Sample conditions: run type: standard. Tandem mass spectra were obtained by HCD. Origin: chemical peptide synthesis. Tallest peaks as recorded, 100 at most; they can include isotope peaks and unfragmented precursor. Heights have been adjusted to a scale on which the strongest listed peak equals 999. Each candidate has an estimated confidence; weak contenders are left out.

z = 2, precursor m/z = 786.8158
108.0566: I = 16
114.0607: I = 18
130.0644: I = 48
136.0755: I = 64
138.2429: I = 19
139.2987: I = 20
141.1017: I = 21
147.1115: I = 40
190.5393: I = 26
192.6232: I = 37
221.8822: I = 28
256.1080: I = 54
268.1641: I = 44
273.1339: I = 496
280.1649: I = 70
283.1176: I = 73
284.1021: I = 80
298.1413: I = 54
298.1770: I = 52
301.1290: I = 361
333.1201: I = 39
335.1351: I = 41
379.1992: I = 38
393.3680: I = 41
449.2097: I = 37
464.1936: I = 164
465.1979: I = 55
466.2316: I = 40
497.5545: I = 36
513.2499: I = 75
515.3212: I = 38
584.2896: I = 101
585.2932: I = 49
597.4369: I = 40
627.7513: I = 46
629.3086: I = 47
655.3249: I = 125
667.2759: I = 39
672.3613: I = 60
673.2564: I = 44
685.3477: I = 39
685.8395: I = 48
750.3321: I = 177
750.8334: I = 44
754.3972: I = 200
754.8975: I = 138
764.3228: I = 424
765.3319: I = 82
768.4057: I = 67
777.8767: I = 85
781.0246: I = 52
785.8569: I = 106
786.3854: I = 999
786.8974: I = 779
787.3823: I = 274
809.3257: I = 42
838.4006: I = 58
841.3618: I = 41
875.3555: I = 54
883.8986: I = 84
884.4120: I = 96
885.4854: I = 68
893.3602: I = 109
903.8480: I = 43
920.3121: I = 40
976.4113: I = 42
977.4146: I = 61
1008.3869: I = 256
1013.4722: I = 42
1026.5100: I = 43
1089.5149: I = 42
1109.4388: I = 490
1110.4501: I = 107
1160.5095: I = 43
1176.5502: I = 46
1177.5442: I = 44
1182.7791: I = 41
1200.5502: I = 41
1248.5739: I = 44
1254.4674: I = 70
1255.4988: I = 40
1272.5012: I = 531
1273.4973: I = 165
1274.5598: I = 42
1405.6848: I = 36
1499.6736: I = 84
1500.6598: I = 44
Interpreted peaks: 147.1115: y1, 667.2759: y6, 764.3228: y7, 893.3602: y8, 1008.3869: y9, 1109.4388: y10, 1272.5012: y11, 301.1290: b2, 464.1936: b3, 809.3257: b6, 875.3555: y8-H2O, 1254.4674: y11-H2O, 1255.4988: y11-NH3, 627.7513: y11-H2O(2+), 283.1176: b2-H2O, 284.1021: b2-NH3, 273.1339: a2, 136.0755: immonium Y, 465.1979: b3 M+1, 765.3319: y7 M+1, 1110.4501: y10 M+1, 1273.4973: y11 M+1
Putative peptide: NWYTDEPSC[Carbamidomethyl]GSEK (prob. 99%)
Chemical formula: C66H93N17O26S | Cleavages seen: 7 of 12 | Neutral mass: 1571.617 Da